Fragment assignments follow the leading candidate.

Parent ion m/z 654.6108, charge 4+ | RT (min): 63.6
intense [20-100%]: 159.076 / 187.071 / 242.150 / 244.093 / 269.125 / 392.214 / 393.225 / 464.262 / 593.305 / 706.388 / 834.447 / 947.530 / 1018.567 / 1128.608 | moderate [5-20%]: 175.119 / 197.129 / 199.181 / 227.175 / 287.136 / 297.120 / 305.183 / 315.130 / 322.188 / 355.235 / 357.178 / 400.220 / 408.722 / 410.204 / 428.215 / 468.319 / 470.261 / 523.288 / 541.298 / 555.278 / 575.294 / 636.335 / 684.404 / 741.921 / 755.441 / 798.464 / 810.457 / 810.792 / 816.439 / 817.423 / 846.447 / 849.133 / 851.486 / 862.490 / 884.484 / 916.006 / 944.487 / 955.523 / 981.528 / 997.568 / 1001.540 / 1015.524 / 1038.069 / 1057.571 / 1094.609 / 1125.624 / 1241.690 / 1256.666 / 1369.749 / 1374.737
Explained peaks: 175.119 (y1 +R); 322.188 (y2 +F); 393.225 (y3 +A); 464.262 (y4 +A); 593.305 (y5 +E); 706.388 (y6 +L); 834.447 (y7 +Q); 947.530 (y8 +L); 1018.567 (y9 +A); 1374.737 (y12 +ENI); 851.486 (y15^2 +AKK); 916.006 (y16^2 +E); 981.528 (y17^2 +M); 1038.069 (y18^2 +L); 1094.609 (y19^2 +L); 810.457 (y22^3 +GAL); 187.071 (b2 +AD); 244.093 (b3 +G); 315.130 (b4 +A); 428.215 (b5 +L); 541.298 (b6 +L); 1241.690 (b12); 955.523 (b18^2); 575.294 (y5-H2O); 816.439 (y7-H2O); 817.423 (y7-NH3); 408.722 (y7-H2O^2); 1001.540 (y9-NH3); 297.120 (b4-H2O); 410.204 (b5-H2O); 523.288 (b6-H2O); 159.076 (a2); 287.136 (a4); 400.220 (a5); 199.181 (LL-CO internal); 227.175 (LL internal); 242.150 (LQ internal); 355.235 (LQL internal); 357.178 (ENI internal); 810.792 (y22^3 iso1)
Likeliest peptide: ADGALLLMEAKKENIALQLEAAFR
Posterior probability: 99%
Modifications: none
Molecular formula: C116H195N31O35S
Calculated monoisotopic mass: 2614.4153 Da
Precursor error: -0.4 ppm
Explained intensity: 77%
Cleavages seen: 18 of 23
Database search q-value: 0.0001
Protein match: ATP synthase subunit b, mitochondrial (ATPsynB, Q94516)
Location: 150-173
Taxon: Drosophila melanogaster
Neutral mass: 2614.414 Da
Stretches of unproven order: A1-D2, A10-K12, E13-I15

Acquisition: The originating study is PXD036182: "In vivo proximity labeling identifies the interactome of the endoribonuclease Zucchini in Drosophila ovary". The sample originates from Drosophila melanogaster. Sample details: material: ovary; genotype: transgenic Zucchini-TurboID; treatment: bait: Zucchini-TurboID; extract: streptavidin-enriched biotinylated peptides. Proteins were cut into peptides with trypsin. Mass spectrometer Orbitrap Eclipse, fragmentation HCD.